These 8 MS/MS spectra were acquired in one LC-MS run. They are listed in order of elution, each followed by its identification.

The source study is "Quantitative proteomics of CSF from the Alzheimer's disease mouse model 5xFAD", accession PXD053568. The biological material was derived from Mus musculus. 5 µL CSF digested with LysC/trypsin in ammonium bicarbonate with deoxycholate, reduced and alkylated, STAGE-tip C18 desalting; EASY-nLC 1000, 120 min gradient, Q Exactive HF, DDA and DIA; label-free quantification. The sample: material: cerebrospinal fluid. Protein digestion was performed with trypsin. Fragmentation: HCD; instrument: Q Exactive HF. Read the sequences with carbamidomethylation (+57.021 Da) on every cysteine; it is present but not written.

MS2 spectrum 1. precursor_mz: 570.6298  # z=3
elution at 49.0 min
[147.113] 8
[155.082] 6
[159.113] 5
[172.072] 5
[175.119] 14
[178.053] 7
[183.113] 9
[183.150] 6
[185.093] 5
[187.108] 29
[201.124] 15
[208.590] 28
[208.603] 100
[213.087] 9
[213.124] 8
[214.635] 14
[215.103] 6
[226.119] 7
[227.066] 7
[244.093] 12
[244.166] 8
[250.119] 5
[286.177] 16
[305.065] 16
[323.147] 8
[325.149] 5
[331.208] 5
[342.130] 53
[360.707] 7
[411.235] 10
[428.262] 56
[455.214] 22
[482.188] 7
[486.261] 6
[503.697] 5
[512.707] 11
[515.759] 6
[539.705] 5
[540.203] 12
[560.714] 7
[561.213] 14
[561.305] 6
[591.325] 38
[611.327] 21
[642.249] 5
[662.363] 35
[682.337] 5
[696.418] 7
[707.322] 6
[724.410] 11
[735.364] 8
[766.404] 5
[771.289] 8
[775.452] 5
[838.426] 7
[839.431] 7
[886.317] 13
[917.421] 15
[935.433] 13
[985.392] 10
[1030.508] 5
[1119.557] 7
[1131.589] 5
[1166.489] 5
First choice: EVNVHGQGNLAYPGVR (0.90)
Identified fragments:
[147.113] 8 none
[155.082] 6 none
[159.113] 5 none
[172.072] 5 none
[175.119] 14 y1
[178.053] 7 none
[183.113] 9 none
[183.150] 6 none
[185.093] 5 none
[187.108] 29 none
[201.124] 15 a2
[208.590] 28 none
[208.603] 100 none
[213.087] 9 none
[213.124] 8 none
[214.635] 14 y4++
[215.103] 6 none
[226.119] 7 none
[227.066] 7 none
[244.093] 12 none
[244.166] 8 none
[250.119] 5 none
[286.177] 16 none
[305.065] 16 none
[323.147] 8 internal-HGQ
[325.149] 5 b3-H2O
[331.208] 5 y3
[342.130] 53 none
[360.707] 7 none
[411.235] 10 y4-NH3
[428.262] 56 y4
[455.214] 22 none
[482.188] 7 none
[486.261] 6 none
[503.697] 5 none
[512.707] 11 none
[515.759] 6 b10-H2O++
[539.705] 5 none
[540.203] 12 none
[560.714] 7 none
[561.213] 14 none
[561.305] 6 none
[591.325] 38 y5
[611.327] 21 none
[642.249] 5 none
[662.363] 35 y6
[682.337] 5 none
[696.418] 7 none
[707.322] 6 none
[724.410] 11 none
[735.364] 8 none
[766.404] 5 none
[771.289] 8 none
[775.452] 5 y7
[838.426] 7 none
[839.431] 7 none
[886.317] 13 none
[917.421] 15 b9-H2O
[935.433] 13 b9
[985.392] 10 none
[1030.508] 5 b10-H2O
[1119.557] 7 b11
[1131.589] 5 y11
[1166.489] 5 none

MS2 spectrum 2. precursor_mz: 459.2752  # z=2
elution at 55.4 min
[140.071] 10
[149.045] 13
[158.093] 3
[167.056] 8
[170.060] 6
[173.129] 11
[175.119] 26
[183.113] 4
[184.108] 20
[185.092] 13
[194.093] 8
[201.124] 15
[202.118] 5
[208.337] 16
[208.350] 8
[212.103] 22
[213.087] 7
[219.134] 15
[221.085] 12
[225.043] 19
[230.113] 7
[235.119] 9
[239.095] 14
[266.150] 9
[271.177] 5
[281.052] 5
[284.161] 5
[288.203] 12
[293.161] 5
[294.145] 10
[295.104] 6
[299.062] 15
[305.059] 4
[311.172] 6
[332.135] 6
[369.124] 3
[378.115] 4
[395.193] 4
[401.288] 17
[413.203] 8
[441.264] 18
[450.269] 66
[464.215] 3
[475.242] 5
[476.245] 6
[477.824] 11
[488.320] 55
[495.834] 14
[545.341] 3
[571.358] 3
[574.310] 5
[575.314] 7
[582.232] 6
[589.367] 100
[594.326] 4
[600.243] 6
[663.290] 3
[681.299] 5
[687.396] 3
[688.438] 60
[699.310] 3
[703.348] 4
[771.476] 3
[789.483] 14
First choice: QTVTSLLR (0.99)
Identified fragments:
[140.071] 10 none
[149.045] 13 none
[158.093] 3 y1-NH3
[167.056] 8 none
[170.060] 6 none
[173.129] 11 internal-TV-CO
[175.119] 26 y1
[183.113] 4 internal-TV-H2O
[184.108] 20 none
[185.092] 13 none
[194.093] 8 none
[201.124] 15 internal-TV
[202.118] 5 a2
[208.337] 16 none
[208.350] 8 none
[212.103] 22 b2-H2O
[213.087] 7 b2-NH3
[219.134] 15 none
[221.085] 12 none
[225.043] 19 none
[230.113] 7 b2
[235.119] 9 none
[239.095] 14 none
[266.150] 9 none
[271.177] 5 y2-NH3
[281.052] 5 none
[284.161] 5 none
[288.203] 12 y2
[293.161] 5 none
[294.145] 10 none
[295.104] 6 none
[299.062] 15 none
[305.059] 4 none
[311.172] 6 b3-H2O
[332.135] 6 none
[369.124] 3 none
[378.115] 4 none
[395.193] 4 none
[401.288] 17 y3
[413.203] 8 b4-NH3
[441.264] 18 none
[450.269] 66 precursor-H2O++
[464.215] 3 none
[475.242] 5 none
[476.245] 6 none
[477.824] 11 none
[488.320] 55 y4
[495.834] 14 none
[545.341] 3 none
[571.358] 3 y5-H2O
[574.310] 5 none
[575.314] 7 none
[582.232] 6 none
[589.367] 100 y5
[594.326] 4 none
[600.243] 6 none
[663.290] 3 none
[681.299] 5 none
[687.396] 3 none
[688.438] 60 y6
[699.310] 3 none
[703.348] 4 none
[771.476] 3 y7-H2O
[789.483] 14 y7

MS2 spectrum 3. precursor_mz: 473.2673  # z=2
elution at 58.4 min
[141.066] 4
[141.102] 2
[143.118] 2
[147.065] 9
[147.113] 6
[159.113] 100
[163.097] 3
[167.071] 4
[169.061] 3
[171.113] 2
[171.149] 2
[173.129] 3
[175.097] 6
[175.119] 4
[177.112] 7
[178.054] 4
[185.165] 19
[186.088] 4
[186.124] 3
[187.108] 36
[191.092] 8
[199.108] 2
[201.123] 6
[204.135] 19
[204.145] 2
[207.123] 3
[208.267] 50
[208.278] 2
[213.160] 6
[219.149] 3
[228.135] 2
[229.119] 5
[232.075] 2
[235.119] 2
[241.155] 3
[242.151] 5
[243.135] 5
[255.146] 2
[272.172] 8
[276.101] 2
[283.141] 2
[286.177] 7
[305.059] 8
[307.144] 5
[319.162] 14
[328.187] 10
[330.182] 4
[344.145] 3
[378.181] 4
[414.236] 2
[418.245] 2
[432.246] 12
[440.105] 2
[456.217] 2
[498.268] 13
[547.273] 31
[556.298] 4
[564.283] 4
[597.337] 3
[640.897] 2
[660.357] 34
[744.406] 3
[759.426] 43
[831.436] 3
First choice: SVVIDLDGK (0.99)
Identified fragments:
[141.066] 4 none
[141.102] 2 none
[143.118] 2 none
[147.065] 9 none
[147.113] 6 y1
[159.113] 100 a2
[163.097] 3 none
[167.071] 4 none
[169.061] 3 none
[171.113] 2 none
[171.149] 2 none
[173.129] 3 none
[175.097] 6 none
[175.119] 4 none
[177.112] 7 none
[178.054] 4 none
[185.165] 19 internal-VI-CO
[186.088] 4 none
[186.124] 3 y2-H2O
[187.108] 36 b2
[191.092] 8 none
[199.108] 2 none
[201.123] 6 internal-ID-CO
[204.135] 19 y2
[204.145] 2 none
[207.123] 3 none
[208.267] 50 none
[208.278] 2 none
[213.160] 6 internal-VI
[219.149] 3 none
[228.135] 2 none
[229.119] 5 internal-ID
[232.075] 2 none
[235.119] 2 none
[241.155] 3 none
[242.151] 5 none
[243.135] 5 none
[255.146] 2 none
[272.172] 8 none
[276.101] 2 none
[283.141] 2 none
[286.177] 7 b3
[305.059] 8 none
[307.144] 5 none
[319.162] 14 y3
[328.187] 10 internal-VID
[330.182] 4 none
[344.145] 3 internal-DLD
[378.181] 4 none
[414.236] 2 y4-H2O
[418.245] 2 none
[432.246] 12 y4
[440.105] 2 none
[456.217] 2 none
[498.268] 13 none
[547.273] 31 y5
[556.298] 4 none
[564.283] 4 none
[597.337] 3 none
[640.897] 2 none
[660.357] 34 y6
[744.406] 3 none
[759.426] 43 y7
[831.436] 3 none

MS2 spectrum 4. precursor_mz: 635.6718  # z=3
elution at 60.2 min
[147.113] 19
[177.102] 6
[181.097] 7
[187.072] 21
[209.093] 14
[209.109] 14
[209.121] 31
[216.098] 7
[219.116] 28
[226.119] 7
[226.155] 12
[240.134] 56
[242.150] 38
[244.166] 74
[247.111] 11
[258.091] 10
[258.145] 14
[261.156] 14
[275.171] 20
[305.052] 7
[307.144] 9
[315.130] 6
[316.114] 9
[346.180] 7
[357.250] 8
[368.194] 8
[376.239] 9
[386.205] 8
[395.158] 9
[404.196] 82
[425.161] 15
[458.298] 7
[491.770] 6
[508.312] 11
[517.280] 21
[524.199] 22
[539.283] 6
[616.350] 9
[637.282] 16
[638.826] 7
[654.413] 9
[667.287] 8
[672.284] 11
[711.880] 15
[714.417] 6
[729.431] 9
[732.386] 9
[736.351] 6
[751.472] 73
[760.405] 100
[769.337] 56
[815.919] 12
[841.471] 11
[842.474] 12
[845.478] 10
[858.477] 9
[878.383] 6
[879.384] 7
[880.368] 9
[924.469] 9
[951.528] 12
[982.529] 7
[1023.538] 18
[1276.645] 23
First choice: GSLQPPESKDDPPVTLPK (0.99)
Identified fragments:
[147.113] 19 y1
[177.102] 6 none
[181.097] 7 none
[187.072] 21 none
[209.093] 14 none
[209.109] 14 none
[209.121] 31 none
[216.098] 7 none
[219.116] 28 none
[226.119] 7 none
[226.155] 12 y2-H2O
[240.134] 56 b3-H2O
[242.150] 38 none
[244.166] 74 y2
[247.111] 11 none
[258.091] 10 none
[258.145] 14 b3
[261.156] 14 none
[275.171] 20 none
[305.052] 7 none
[307.144] 9 none
[315.130] 6 none
[316.114] 9 none
[346.180] 7 none
[357.250] 8 y3
[368.194] 8 b4-H2O
[376.239] 9 y7++
[386.205] 8 b4
[395.158] 9 none
[404.196] 82 none
[425.161] 15 none
[458.298] 7 y4
[491.770] 6 none
[508.312] 11 internal-PPVTL
[517.280] 21 none
[524.199] 22 none
[539.283] 6 internal-PPESK
[616.350] 9 none
[637.282] 16 none
[638.826] 7 none
[654.413] 9 y6
[667.287] 8 none
[672.284] 11 internal-PESKDD
[711.880] 15 y13++
[714.417] 6 none
[729.431] 9 none
[732.386] 9 none
[736.351] 6 none
[751.472] 73 y7
[760.405] 100 y14++
[769.337] 56 none
[815.919] 12 y15-NH3++
[841.471] 11 none
[842.474] 12 none
[845.478] 10 none
[858.477] 9 none
[878.383] 6 none
[879.384] 7 none
[880.368] 9 none
[924.469] 9 none
[951.528] 12 none
[982.529] 7 none
[1023.538] 18 none
[1276.645] 23 none

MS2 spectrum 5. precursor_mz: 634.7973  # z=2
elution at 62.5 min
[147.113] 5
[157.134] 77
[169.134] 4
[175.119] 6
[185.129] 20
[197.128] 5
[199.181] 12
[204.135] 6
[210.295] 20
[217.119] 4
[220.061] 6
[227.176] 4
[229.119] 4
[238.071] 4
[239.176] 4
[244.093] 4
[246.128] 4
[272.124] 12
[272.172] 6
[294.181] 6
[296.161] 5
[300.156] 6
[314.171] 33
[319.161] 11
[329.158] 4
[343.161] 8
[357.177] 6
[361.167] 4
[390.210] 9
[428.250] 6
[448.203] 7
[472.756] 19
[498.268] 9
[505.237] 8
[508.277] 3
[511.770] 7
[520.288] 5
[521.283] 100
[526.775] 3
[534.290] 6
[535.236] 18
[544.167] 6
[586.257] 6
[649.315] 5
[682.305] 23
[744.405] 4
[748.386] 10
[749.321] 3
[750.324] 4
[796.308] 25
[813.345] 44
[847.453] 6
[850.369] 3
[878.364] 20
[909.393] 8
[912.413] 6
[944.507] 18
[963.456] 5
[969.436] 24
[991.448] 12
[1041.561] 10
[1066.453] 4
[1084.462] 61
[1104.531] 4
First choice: AIDGVMFSEGDK (0.99)
Identified fragments:
[147.113] 5 y1
[157.134] 77 a2
[169.134] 4 none
[175.119] 6 none
[185.129] 20 b2
[197.128] 5 none
[199.181] 12 none
[204.135] 6 none
[210.295] 20 none
[217.119] 4 none
[220.061] 6 none
[227.176] 4 none
[229.119] 4 internal-ID
[238.071] 4 none
[239.176] 4 none
[244.093] 4 none
[246.128] 4 none
[272.124] 12 internal-DGV
[272.172] 6 none
[294.181] 6 none
[296.161] 5 none
[300.156] 6 b3
[314.171] 33 none
[319.161] 11 y3
[329.158] 4 none
[343.161] 8 none
[357.177] 6 b4
[361.167] 4 none
[390.210] 9 none
[428.250] 6 none
[448.203] 7 y4
[472.756] 19 none
[498.268] 9 none
[505.237] 8 none
[508.277] 3 none
[511.770] 7 none
[520.288] 5 none
[521.283] 100 none
[526.775] 3 none
[534.290] 6 none
[535.236] 18 y5
[544.167] 6 none
[586.257] 6 none
[649.315] 5 none
[682.305] 23 y6
[744.405] 4 none
[748.386] 10 none
[749.321] 3 none
[750.324] 4 none
[796.308] 25 none
[813.345] 44 y7
[847.453] 6 none
[850.369] 3 none
[878.364] 20 none
[909.393] 8 none
[912.413] 6 y8
[944.507] 18 none
[963.456] 5 none
[969.436] 24 y9
[991.448] 12 none
[1041.561] 10 none
[1066.453] 4 y10-H2O
[1084.462] 61 y10
[1104.531] 4 none
Apparently also in the isolation window: ADRDQYELLCMDNTR [z=3] - 175.119 [y1], 390.210 [y3], 505.237 [y4], 586.257 [b5], 749.321 [b6], 796.308 [y6], 878.364 [b7], 909.393 [y7], 991.448 [b8], 1104.531 [b9]

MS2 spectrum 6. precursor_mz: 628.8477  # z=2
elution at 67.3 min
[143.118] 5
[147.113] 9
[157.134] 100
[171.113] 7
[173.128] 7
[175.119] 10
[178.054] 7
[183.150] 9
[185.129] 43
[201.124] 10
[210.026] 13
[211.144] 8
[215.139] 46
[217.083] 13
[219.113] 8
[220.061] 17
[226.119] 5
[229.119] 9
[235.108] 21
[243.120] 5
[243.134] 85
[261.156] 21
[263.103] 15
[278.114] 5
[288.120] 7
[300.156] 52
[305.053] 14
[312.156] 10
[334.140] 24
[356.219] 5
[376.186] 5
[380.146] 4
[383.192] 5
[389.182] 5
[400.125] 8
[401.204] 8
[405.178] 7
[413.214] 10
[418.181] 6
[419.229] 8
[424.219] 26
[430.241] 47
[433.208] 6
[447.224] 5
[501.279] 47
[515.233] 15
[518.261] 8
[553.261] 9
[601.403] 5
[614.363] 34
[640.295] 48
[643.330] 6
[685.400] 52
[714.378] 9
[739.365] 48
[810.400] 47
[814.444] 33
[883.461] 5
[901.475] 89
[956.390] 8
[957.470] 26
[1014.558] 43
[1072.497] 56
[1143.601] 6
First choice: LEISEALAPGTR (0.99)
Identified fragments:
[143.118] 5 none
[147.113] 9 none
[157.134] 100 none
[171.113] 7 none
[173.128] 7 none
[175.119] 10 y1
[178.054] 7 none
[183.150] 9 none
[185.129] 43 none
[201.124] 10 none
[210.026] 13 none
[211.144] 8 none
[215.139] 46 a2
[217.083] 13 none
[219.113] 8 none
[220.061] 17 none
[226.119] 5 internal-APG
[229.119] 9 none
[235.108] 21 none
[243.120] 5 none
[243.134] 85 b2
[261.156] 21 none
[263.103] 15 none
[278.114] 5 none
[288.120] 7 internal-SEA
[300.156] 52 none
[305.053] 14 none
[312.156] 10 none
[334.140] 24 none
[356.219] 5 b3
[376.186] 5 none
[380.146] 4 none
[383.192] 5 none
[389.182] 5 none
[400.125] 8 none
[401.204] 8 internal-ISEA
[405.178] 7 none
[413.214] 10 y4-NH3
[418.181] 6 none
[419.229] 8 none
[424.219] 26 none
[430.241] 47 y4
[433.208] 6 none
[447.224] 5 none
[501.279] 47 y5
[515.233] 15 none
[518.261] 8 none
[553.261] 9 none
[601.403] 5 none
[614.363] 34 y6
[640.295] 48 none
[643.330] 6 b6
[685.400] 52 y7
[714.378] 9 none
[739.365] 48 none
[810.400] 47 none
[814.444] 33 y8
[883.461] 5 y9-H2O
[901.475] 89 y9
[956.390] 8 none
[957.470] 26 none
[1014.558] 43 y10
[1072.497] 56 none
[1143.601] 6 y11
Apparently also in the isolation window: ALDFAVSEYNK [z=2] - 147.113 [y1], 185.129 [b2], 261.156 [y2], 300.156 [b3], 424.219 [y3], 447.224 [b4], 518.261 [b5], 553.261 [y4], 640.295 [y5], 739.365 [y6], 810.400 [y7], 957.470 [y8], 1072.497 [y9]

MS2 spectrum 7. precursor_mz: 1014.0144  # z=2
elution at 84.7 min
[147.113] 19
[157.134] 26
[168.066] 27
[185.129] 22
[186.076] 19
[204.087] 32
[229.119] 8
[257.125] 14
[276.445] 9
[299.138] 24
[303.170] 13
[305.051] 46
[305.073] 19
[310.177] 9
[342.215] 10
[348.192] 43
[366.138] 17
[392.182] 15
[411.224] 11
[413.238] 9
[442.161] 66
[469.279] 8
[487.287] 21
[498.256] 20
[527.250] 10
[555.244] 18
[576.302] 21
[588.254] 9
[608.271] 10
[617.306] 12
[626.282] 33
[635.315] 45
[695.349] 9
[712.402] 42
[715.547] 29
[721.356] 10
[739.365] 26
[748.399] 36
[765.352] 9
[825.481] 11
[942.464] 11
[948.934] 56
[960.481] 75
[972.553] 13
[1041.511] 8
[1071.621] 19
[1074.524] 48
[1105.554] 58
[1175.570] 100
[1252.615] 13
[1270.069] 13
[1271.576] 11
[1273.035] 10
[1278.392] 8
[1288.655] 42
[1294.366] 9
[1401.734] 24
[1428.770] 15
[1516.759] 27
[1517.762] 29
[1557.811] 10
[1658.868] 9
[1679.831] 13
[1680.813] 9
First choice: ALYYDLITNPDIHSTYK (0.99)
Identified fragments:
[147.113] 19 y1
[157.134] 26 a2
[168.066] 27 none
[185.129] 22 b2
[186.076] 19 none
[204.087] 32 none
[229.119] 8 internal-DL
[257.125] 14 none
[276.445] 9 none
[299.138] 24 none
[303.170] 13 none
[305.051] 46 none
[305.073] 19 none
[310.177] 9 y2
[342.215] 10 none
[348.192] 43 b3
[366.138] 17 none
[392.182] 15 internal-YDL
[411.224] 11 y3
[413.238] 9 none
[442.161] 66 internal-YYD
[469.279] 8 none
[487.287] 21 none
[498.256] 20 y4
[527.250] 10 none
[555.244] 18 internal-LYYD
[576.302] 21 none
[588.254] 9 none
[608.271] 10 b5-H2O
[617.306] 12 y5-H2O
[626.282] 33 b5
[635.315] 45 y5
[695.349] 9 none
[712.402] 42 none
[715.547] 29 none
[721.356] 10 b6-H2O
[739.365] 26 b6
[748.399] 36 y6
[765.352] 9 none
[825.481] 11 none
[942.464] 11 y8-H2O
[948.934] 56 none
[960.481] 75 y8
[972.553] 13 none
[1041.511] 8 none
[1071.621] 19 none
[1074.524] 48 y9
[1105.554] 58 none
[1175.570] 100 y10
[1252.615] 13 none
[1270.069] 13 none
[1271.576] 11 none
[1273.035] 10 none
[1278.392] 8 none
[1288.655] 42 y11
[1294.366] 9 none
[1401.734] 24 y12
[1428.770] 15 none
[1516.759] 27 y13
[1517.762] 29 y13 M+1
[1557.811] 10 none
[1658.868] 9 none
[1679.831] 13 y14
[1680.813] 9 none

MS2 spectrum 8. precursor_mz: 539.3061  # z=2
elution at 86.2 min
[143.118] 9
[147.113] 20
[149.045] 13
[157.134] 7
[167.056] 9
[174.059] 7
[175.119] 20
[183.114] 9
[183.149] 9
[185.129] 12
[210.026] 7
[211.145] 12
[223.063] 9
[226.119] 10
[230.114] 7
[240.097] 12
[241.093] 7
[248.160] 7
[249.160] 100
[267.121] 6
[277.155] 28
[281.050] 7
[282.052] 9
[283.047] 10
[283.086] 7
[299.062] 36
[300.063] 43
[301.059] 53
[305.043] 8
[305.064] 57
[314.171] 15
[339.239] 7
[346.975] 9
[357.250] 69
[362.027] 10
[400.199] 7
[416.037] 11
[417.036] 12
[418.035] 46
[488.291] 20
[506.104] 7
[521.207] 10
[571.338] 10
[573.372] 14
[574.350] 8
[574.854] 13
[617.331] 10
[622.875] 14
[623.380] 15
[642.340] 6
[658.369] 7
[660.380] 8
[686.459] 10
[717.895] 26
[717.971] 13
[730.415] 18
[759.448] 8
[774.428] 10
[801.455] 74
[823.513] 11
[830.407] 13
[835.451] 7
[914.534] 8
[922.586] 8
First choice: YIALEMPLK (0.99)
Identified fragments:
[143.118] 9 none
[147.113] 20 y1
[149.045] 13 none
[157.134] 7 none
[167.056] 9 none
[174.059] 7 none
[175.119] 20 none
[183.114] 9 none
[183.149] 9 none
[185.129] 12 none
[210.026] 7 none
[211.145] 12 none
[223.063] 9 none
[226.119] 10 none
[230.114] 7 none
[240.097] 12 none
[241.093] 7 none
[248.160] 7 none
[249.160] 100 a2
[267.121] 6 none
[277.155] 28 b2
[281.050] 7 none
[282.052] 9 none
[283.047] 10 none
[283.086] 7 none
[299.062] 36 none
[300.063] 43 none
[301.059] 53 none
[305.043] 8 none
[305.064] 57 none
[314.171] 15 internal-ALE
[339.239] 7 y3-H2O
[346.975] 9 none
[357.250] 69 y3
[362.027] 10 none
[400.199] 7 none
[416.037] 11 none
[417.036] 12 none
[418.035] 46 none
[488.291] 20 y4
[506.104] 7 none
[521.207] 10 none
[571.338] 10 none
[573.372] 14 none
[574.350] 8 none
[574.854] 13 none
[617.331] 10 y5
[622.875] 14 none
[623.380] 15 none
[642.340] 6 none
[658.369] 7 none
[660.380] 8 none
[686.459] 10 none
[717.895] 26 none
[717.971] 13 none
[730.415] 18 y6
[759.448] 8 none
[774.428] 10 none
[801.455] 74 y7
[823.513] 11 none
[830.407] 13 none
[835.451] 7 none
[914.534] 8 y8
[922.586] 8 none